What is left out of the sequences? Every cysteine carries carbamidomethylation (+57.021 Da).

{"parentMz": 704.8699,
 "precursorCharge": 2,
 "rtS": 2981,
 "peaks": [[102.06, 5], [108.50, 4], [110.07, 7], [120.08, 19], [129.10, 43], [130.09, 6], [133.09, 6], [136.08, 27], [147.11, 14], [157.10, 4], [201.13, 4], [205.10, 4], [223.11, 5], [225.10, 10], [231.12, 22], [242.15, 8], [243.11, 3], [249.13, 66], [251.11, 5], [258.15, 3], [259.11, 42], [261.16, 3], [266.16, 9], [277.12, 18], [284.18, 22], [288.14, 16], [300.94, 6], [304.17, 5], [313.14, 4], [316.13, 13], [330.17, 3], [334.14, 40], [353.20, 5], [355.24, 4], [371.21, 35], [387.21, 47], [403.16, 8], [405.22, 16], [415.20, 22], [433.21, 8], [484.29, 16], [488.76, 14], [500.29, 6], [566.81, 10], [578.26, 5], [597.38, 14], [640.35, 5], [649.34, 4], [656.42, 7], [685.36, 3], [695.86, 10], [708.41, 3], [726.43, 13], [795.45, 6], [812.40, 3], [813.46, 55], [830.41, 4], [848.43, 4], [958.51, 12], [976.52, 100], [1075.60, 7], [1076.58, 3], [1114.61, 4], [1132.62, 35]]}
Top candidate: EFGVYSELLSHK, near certain, 99%
Modified residues: none
Error: +15.5 ppm
Backbone bonds with an ion: 11 of 11
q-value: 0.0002
Protein match: GMP synthase [glutamine-hydrolyzing] (guaA, A0A5F0MV55)
Taxon: Carnobacterium divergens
Neutral mass: 1407.725 Da
Stretches of unproven order: none
Peak labels: 147.11 = y_1, 284.18 = y_2, 371.21 = y_3, 484.29 = y_4, 597.38 = y_5, 726.43 = y_6, 813.46 = y_7, 976.52 = y_8, 488.76 = y_8++, 1075.60 = y_9, 1132.62 = y_10, 566.81 = y_10++, 640.35 = y_11++, 277.12 = b_2, 334.14 = b_3, 433.21 = b_4, 129.10 = y_1-H2O, 130.09 = y_1-NH3, 266.16 = y_2-H2O, 353.20 = y_3-H2O, 708.41 = y_6-H2O, 795.45 = y_7-H2O, 958.51 = y_8-H2O, 1114.61 = y_10-H2O, 259.11 = b_2-H2O, 316.13 = b_3-H2O, 415.20 = b_4-H2O, 578.26 = b_5-H2O, 102.06 = a_1, 249.13 = a_2, 405.22 = a_4, 695.86 = precursor-H2O++, 157.10 = internal GV, 201.13 = internal LS, 205.10 = internal FG, 223.11 = internal YS-CO, 225.10 = internal SH, 251.11 = internal YS, 304.17 = internal FGV, 330.17 = internal SEL, 110.07 = H immonium, 120.08 = F immonium, 136.08 = Y immonium

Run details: The sample: material: bacterial cells; medium: meat simulation medium; time: exponential growth phase. Peptides were generated by digestion with trypsin. MS/MS on Q Exactive HF-X, fragmentation by HCD.